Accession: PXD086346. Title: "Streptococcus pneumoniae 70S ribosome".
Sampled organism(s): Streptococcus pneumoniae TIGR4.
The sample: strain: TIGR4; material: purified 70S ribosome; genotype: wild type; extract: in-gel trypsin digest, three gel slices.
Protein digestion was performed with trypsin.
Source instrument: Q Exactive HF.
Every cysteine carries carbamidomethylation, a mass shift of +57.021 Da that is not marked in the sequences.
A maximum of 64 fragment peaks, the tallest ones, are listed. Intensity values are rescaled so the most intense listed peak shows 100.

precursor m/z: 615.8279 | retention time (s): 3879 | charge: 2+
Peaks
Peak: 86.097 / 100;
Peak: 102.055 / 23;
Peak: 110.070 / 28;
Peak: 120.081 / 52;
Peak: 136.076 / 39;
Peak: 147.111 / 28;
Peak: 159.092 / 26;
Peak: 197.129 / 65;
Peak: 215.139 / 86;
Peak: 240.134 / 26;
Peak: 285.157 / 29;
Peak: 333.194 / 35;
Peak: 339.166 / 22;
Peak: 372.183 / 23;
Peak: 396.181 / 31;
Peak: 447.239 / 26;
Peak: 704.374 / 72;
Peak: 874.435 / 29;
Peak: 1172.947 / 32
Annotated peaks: 86.097 (imm. L/I) | 102.055 (a1) | 147.111 (y1) | 159.092 (imm. W) | 215.139 (a2) | 285.157 (LNG internal) | 333.194 (y2) | 339.166 (b3-H2O) | 396.181 (b4-H2O) | 447.239 (y3) | 704.374 (y6)
Putative peptide: ELNGISGINWK - 90%
Chemical formula: C55H87N15O17 | Calculated monoisotopic mass: 1229.6404 Da | Error: +0.7 ppm | Share of listed intensity explained: 62% | Bond coverage: 4 of 10 | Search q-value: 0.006 | Taxon: Streptococcus pneumoniae | Observed mass: 1229.641 Da | Stretches of unproven order: E1-I5, S6-I8